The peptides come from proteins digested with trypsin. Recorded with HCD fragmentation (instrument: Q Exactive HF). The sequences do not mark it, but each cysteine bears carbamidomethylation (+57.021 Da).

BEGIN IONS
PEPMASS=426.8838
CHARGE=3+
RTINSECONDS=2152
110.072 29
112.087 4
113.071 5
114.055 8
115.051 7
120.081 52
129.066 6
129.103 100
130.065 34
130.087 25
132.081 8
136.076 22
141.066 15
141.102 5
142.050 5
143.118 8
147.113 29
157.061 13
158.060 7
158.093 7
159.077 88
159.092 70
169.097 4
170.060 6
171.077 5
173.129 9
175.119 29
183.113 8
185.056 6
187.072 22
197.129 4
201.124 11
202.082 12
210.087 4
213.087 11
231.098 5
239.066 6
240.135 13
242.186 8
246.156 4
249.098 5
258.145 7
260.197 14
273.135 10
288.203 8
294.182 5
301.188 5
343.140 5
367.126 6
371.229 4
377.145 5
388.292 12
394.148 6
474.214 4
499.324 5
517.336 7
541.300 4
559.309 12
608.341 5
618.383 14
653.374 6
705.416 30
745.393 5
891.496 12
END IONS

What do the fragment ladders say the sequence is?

The precursor's neutral mass is 1277.630 Da, given m/z 426.8838 and charge 3+.

y series (read from the C-terminus; start 19.018, water plus a proton):
y1 147.113: +128.095 = K
y2 260.197: +113.084 = L/I
y3 388.292: +128.095 = K
y4 517.336: +129.044 = E
y5 618.383: +101.047 = T
y6 705.416: +87.033 = S
y7 891.496: +186.080 = W
Between the last y ion and the whole peptide (MH+): 387.14 = a gap, not read here

These steps get as far as [387.14]WSTEKLK, leaving the gaps open. L is written for L/I.

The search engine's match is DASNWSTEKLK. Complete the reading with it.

Gap 387.14 -> DASN (387.139)
Calculated mass 1277.625 Da; observed 1277.630 Da.

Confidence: 99%
Annotation: y1-H2O at 129.10, a2 at 159.08, immonium W at 159.09, y6 at 705.42, y1 at 147.11, y1-NH3 at 130.09, b2 at 187.07, y5 at 618.38, y2 at 260.20, y3 at 388.29, y7 at 891.50, y2-H2O at 242.19, y4 at 517.34, y4-H2O at 499.32, internal EKL at 371.23